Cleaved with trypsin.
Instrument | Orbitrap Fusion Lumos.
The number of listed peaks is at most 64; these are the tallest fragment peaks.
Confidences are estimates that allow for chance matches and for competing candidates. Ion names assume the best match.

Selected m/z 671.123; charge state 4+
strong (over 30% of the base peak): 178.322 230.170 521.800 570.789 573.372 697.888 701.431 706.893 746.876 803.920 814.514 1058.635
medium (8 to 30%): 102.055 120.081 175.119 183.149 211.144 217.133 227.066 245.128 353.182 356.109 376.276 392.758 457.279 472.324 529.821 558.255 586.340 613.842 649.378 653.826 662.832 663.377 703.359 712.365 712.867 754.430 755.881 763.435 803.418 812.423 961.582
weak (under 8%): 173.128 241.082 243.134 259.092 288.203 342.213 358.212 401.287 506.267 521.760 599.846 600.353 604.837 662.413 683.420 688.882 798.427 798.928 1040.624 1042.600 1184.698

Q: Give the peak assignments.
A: imm(E) = 102.055 | imm(F) = 120.081 | y1 = 175.119 | int(LP-CO) = 183.149 | int(LP) = 211.144 | int(PF-CO) = 217.133 | intact tag = 230.170 | int(EE-H2O) = 241.082 | int(PF) = 245.128 | int(EE) = 259.092 | y2 = 288.203 | y6-H2O++ = 342.213 | int(LPF) = 358.212 | b3-H3PO4++ = 392.758 | y3 = 401.287 | b4-H3PO4++ = 457.279 | y4 = 472.324 | b4++ = 506.267 | b5-H3PO4++ = 521.800 | y9++ = 529.821 | b5++ = 570.789 | y5 = 573.372 | b7-H3PO4++ = 613.842 | b7-H2O++ = 653.826 | b7++ = 662.832 | b8-H3PO4++ = 663.377 | y6-H2O = 683.420 | y6 = 701.431 | b8-H2O++ = 703.359 | b9-H3PO4++ = 706.893 | b8++ = 712.365 | b8++ isotope = 712.867 | b9-H2O++ = 746.876 | b9++ = 755.881 | b10-H3PO4++ = 763.435 | b10-H2O++ = 803.418 | b10-H2O++ isotope = 803.920 | b10++ = 812.423 | y7 = 814.514 | y8 = 961.582 | y9-H2O = 1040.624 | b5-H3PO4 = 1042.600 | y9 = 1058.635

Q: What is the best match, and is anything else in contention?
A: [+229.1629]-QK[+229.1629]S[+79.9663]EEPSVSLPFLQTALLR
Conf.: firm